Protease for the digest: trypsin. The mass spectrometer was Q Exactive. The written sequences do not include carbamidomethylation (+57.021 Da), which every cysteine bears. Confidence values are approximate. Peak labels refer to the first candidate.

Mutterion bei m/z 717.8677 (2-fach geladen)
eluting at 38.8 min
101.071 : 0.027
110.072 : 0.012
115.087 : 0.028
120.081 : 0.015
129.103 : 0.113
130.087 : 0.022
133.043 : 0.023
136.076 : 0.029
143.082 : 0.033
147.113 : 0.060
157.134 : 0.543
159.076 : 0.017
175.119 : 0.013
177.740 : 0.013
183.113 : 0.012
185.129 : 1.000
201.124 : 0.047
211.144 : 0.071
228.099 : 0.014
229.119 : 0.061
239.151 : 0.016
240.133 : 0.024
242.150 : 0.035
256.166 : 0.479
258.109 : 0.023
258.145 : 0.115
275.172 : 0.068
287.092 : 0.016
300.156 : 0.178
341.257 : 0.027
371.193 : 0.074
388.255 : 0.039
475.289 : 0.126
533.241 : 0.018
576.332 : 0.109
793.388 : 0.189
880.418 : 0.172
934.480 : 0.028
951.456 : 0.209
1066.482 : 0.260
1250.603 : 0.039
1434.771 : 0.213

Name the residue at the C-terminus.
The residue is lysine (K).

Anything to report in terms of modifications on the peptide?
Nope.

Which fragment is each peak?
101.071: imm Q, 115.087: int AA-CO, 129.103: y(1)-H2O, 130.087: y(1)-NH3, 133.043: imm C(cam), 143.082: int AA, 147.113: y(1), 157.134: a(2), 159.076: int AS, 183.113: int SL-H2O, 185.129: b(2), 201.124: int SL, 229.119: int LD, 242.150: int LQ, 256.166: b(3), 258.145: y(2)-NH3, 275.172: y(2), 300.156: int ALD, 371.193: int AALD, 388.255: y(3), 475.289: y(4), 576.332: y(5), 793.388: y(7), 880.418: y(8), 951.456: y(9), 1066.482: y(10), 1250.603: y(12)

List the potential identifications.
LAALDASGCTSLQK, 99%

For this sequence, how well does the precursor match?
That is an error of +1.7 ppm, since the calculated m/z is 717.8665.

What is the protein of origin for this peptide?
Leucine-rich repeat domain-containing protein (FUT82_05335, A0AAE6ISL9, Treponema phagedenis), residues 386 to 399 (shared; other genes: 2).

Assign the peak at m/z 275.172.
m/z 275.172 corresponds to y(2), i.e. the last 2 residues (QK), charge 1+.

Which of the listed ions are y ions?
y1, y2, y3, y4, y5, y7, y8, y9, y10 and y12.